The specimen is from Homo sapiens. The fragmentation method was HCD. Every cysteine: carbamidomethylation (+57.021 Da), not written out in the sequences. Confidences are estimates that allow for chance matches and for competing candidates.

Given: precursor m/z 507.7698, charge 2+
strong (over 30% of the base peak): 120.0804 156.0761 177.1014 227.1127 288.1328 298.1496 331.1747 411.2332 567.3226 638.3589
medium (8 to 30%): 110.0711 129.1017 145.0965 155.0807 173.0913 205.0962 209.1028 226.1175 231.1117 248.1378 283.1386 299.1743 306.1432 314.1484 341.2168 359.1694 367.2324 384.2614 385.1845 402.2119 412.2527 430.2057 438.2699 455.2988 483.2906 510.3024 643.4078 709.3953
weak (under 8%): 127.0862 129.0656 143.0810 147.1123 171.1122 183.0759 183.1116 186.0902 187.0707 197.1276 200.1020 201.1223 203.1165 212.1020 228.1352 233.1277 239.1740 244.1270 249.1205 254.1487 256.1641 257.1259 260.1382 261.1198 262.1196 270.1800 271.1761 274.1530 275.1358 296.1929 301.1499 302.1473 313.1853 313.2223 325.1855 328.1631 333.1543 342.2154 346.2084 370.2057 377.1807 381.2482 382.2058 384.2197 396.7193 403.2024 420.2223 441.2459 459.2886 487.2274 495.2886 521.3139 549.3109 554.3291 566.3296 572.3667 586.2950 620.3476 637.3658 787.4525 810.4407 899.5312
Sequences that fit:
- GFTAAGVLAAH, probability 0.99
Mods: none; Precursor mass error: -4.3 ppm; Explained intensity: 69%; Backbone bonds with an ion: 9 of 10; Source protein: Pyrroline-5-carboxylate reductase 1, mitochondrial (PYCR1, P32322); Position in protein: 18-28; Order not shown by the fragments: G1-F2
Interpreted peaks: 110.0711 = H immonium; 120.0804 = F immonium; 129.0656 = int(AG); 143.0810 = int(AA); 145.0965 = int(TA-CO); 155.0807 = int(TA-H2O); 156.0761 = y1; 173.0913 = int(TA); 177.1014 = a2; 200.1020 = int(AAG); 205.0962 = b2; 209.1028 = y2-H2O; 226.1175 = int(TAA-H2O); 227.1127 = y2; 228.1352 = int(AGV); 231.1117 = int(FT-H2O); 244.1270 = int(TAA); 249.1205 = int(FT); 256.1641 = int(LAA); 270.1800 = int(GVL); 288.1328 = b3-H2O; 298.1496 = y3; 301.1499 = int(TAAG); 306.1432 = b3; 341.2168 = int(AGVL); 359.1694 = b4-H2O; 377.1807 = b4; 396.7193 = y9-H2O++; 411.2332 = y4; 430.2057 = b5-H2O; 487.2274 = b6-H2O; 510.3024 = y5; 567.3226 = y6; 586.2950 = b7-H2O; 638.3589 = y7; 709.3953 = y8; 810.4407 = y9